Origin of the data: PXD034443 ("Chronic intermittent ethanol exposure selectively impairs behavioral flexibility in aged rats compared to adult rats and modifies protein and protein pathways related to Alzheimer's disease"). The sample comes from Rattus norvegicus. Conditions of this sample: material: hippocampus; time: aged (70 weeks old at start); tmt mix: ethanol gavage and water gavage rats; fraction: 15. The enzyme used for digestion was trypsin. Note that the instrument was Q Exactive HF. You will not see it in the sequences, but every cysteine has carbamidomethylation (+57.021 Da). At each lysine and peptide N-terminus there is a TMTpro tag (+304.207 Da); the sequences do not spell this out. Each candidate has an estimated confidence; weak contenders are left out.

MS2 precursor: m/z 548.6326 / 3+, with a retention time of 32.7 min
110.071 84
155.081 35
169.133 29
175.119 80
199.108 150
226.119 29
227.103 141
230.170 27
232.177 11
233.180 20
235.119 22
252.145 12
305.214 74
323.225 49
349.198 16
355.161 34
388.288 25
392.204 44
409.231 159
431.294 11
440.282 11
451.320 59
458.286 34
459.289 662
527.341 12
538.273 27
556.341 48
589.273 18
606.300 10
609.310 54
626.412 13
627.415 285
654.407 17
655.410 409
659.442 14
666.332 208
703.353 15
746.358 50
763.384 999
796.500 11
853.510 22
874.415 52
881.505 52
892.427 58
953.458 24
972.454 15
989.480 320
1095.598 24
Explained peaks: 763.384 [y(7)], 459.289 [b(2)], 655.410 [b(4)], 989.480 [y(9)], 627.415 [a(4)], 666.332 [y(6)], 409.231 [y(3)], 199.108 [internal PE-CO], 227.103 [internal PE], 110.071 [imm. H], 175.119 [y(1)], 305.214 [intact tag], 892.427 [y(8)], 609.310 [y(5)], 881.505 [b(6)], 874.415 [y(8)-H2O], 746.358 [y(7)-NH3], 556.341 [b(3)], 392.204 [y(3)-NH3], 155.081 [internal GP], 355.161 [internal EPGA], 226.119 [internal PGA], 538.273 [y(4)], 235.119 [internal PH], 853.510 [a(6)], 589.273 [internal PGAEPH], 972.454 [y(9)-NH3], 431.294 [a(2)]
Best hit: PGPVPEPGAEPHR (confidence 99%)
Monoisotopic mass: 1642.8752 Da; Mass error: +0.5 ppm; Taxon: Rattus norvegicus; Measured neutral mass: 1642.876 Da